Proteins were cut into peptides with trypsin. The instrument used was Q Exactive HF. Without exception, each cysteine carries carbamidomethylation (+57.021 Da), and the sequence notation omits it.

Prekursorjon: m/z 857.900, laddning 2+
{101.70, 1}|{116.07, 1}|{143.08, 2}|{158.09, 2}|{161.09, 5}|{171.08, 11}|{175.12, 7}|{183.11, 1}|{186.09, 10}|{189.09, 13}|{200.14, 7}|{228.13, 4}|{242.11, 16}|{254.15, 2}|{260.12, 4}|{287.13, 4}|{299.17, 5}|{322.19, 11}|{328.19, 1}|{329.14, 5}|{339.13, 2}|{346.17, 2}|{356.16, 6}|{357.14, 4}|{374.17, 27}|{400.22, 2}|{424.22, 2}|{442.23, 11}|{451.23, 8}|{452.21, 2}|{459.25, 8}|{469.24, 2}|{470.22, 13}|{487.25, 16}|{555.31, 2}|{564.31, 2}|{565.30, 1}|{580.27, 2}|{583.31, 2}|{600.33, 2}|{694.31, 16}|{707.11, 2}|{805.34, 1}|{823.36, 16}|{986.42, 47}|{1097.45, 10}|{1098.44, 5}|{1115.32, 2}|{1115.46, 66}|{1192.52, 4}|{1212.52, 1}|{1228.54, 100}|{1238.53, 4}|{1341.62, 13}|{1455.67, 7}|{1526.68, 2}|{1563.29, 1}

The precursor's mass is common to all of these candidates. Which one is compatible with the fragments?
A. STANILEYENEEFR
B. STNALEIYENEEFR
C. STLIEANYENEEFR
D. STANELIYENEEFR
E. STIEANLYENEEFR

Option A. b and y ions matched: 16 for A, 13 for B, 9 for C, 13 for D and 9 for E.

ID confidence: 0.99
Annotation:
  158.09 y1-NH3
  161.09 a2
  171.08 b2-H2O
  175.12 y1
  186.09 AN internal
  189.09 b2
  200.14 NI-CO internal
  228.13 NI internal
  242.11 b3-H2O
  260.12 b3
  287.13 TAN internal
  299.17 ANI internal
  322.19 y2
  346.17 a4
  356.16 b4-H2O
  357.14 b4-NH3
  374.17 b4
  400.22 TANI internal
  451.23 y3
  459.25 a5
  469.24 b5-H2O
  470.22 b5-NH3
  487.25 b5
  580.27 y4
  583.31 b6-NH3
  600.33 b6
  694.31 y5
  805.34 y6-H2O
  823.36 y6
  986.42 y7
  1097.45 y8-H2O
  1098.44 y8-NH3
  1115.46 y8
  1228.54 y9
  1341.62 y10
  1455.67 y11